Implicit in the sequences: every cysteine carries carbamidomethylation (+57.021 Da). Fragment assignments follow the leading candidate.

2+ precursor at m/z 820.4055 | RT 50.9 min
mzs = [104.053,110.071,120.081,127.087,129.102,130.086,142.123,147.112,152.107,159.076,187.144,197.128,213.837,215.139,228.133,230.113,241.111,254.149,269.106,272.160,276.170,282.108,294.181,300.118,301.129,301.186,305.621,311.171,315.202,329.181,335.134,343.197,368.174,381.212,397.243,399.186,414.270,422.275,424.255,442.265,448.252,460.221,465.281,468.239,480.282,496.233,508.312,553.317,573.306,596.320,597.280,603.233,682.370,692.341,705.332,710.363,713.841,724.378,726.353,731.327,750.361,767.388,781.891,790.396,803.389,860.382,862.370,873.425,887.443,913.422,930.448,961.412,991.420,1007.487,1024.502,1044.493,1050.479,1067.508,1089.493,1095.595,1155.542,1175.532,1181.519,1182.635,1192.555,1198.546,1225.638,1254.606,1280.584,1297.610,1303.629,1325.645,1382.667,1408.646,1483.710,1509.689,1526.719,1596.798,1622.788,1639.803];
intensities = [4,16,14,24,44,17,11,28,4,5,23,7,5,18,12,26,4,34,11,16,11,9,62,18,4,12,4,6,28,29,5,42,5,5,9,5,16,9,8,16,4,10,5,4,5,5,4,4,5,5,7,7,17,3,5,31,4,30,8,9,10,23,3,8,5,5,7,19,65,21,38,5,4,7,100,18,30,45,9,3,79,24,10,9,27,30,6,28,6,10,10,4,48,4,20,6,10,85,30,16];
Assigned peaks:
Imm-M	104.053
Imm-H	110.071
Imm-F	120.081
y1-H2O	129.102
y1-NH3	130.086
y1	147.112
a2	187.144
b2-H2O	197.128
b2	215.139
internal GAV	228.133
internal TGA	230.113
b3-H2O	254.149
b3	272.160
y2-H2O	276.170
y2	294.181
a4	315.202
internal TGAV	329.181
internal YGN	335.134
b4	343.197
internal VMH	368.174
a5	414.270
b5-H2O	424.255
b5	442.265
y3-NH3	448.252
y3	465.281
b6	573.306
y4	596.320
a7	682.370
b7	710.363
y6-NH3	750.361
y6	767.388
b8	873.425
y7-NH3	913.422
b9	930.448
b10	1044.493
y8-NH3	1050.479
y8	1067.508
b11	1175.532
y9-NH3	1181.519
y9	1198.546
y10-NH3	1280.584
y10	1297.610
y12-NH3	1408.646
y13-NH3	1509.689
y13	1526.719
prec	1639.803
Shortlist:
- LTGAVMHYGNMK(carb)FK, probability 0.90
Mods: carbamylation on K12
Elemental formula: C73H114N20O19S2
Neutral mass: 1638.796 Da

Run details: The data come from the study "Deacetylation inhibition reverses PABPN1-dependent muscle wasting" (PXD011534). Sample source (organism): Mus musculus. Muscle protein reduced (DTT), alkylated (IAA), trypsin-digested; acetyl-lysine peptides enriched with PTMScan immunoaffinity beads, C18 cleanup; one-hour gradient on Q Exactive HF, technical duplicates. The sample: genotype: PABPN1 knockdown (shRNA); extract: acetyl-lysine peptide enrichment. Digested with trypsin.